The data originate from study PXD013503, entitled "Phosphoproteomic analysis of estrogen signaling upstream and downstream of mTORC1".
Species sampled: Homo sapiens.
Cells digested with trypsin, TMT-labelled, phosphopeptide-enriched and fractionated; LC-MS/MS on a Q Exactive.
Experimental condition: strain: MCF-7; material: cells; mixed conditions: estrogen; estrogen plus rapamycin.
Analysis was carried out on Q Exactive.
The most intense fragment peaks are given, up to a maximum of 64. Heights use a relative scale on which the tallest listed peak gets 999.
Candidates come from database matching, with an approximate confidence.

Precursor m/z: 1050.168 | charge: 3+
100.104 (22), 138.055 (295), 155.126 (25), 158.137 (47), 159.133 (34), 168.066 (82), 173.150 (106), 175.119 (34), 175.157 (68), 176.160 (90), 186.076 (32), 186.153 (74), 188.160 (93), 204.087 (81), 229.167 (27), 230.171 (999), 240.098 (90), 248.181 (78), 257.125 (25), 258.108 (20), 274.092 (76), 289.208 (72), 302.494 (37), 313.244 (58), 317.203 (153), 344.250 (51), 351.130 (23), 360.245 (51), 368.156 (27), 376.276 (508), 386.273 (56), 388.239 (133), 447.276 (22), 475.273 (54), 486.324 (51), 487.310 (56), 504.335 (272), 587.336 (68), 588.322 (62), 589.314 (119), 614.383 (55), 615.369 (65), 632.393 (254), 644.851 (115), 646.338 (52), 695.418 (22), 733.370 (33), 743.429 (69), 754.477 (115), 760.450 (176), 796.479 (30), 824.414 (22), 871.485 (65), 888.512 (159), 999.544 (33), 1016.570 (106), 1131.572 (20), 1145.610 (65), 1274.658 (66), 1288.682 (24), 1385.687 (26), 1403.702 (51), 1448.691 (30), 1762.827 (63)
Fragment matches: 230.17 is intact tag | 240.10 is int. EQ-H2O | 257.13 is int. QQ | 258.11 is int. EQ | 289.21 is a1 | 317.20 is b1 | 360.25 is a2 | 376.28 is y1 | 388.24 is b2 | 447.28 is a3 | 475.27 is b3 | 486.32 is y2-H2O | 487.31 is y2-NH3 | 504.34 is y2 | 587.34 is b8-H3PO4 2+ | 589.31 is b4 | 614.38 is y3-H2O | 615.37 is y3-NH3 | 632.39 is y3 | 644.85 is b9-H3PO4 2+ | 646.34 is b5 | 733.37 is b6 | 743.43 is y4-NH3 | 760.45 is y4 | 824.41 is b12-H3PO4 2+ | 871.49 is y5-NH3 | 888.51 is y5 | 999.54 is y6-NH3 | 1016.57 is y6 | 1145.61 is y7 | 1274.66 is y8 | 1288.68 is b9-H3PO4 | 1385.69 is y9-H2O | 1403.70 is y9 | 1762.83 is y12
Candidates, best first:
* (tmt)-SASNGSK(tmt)T(ph)DTEEEEEQQQQQK(tmt), probability 80%
* (tmt)-SASNGS(ph)K(tmt)TDTEEEEEQQQQQK(tmt), probability 15%
The fragments leave the site open.
Protein's organism: Homo sapiens; Neutral mass: 3147.482 Da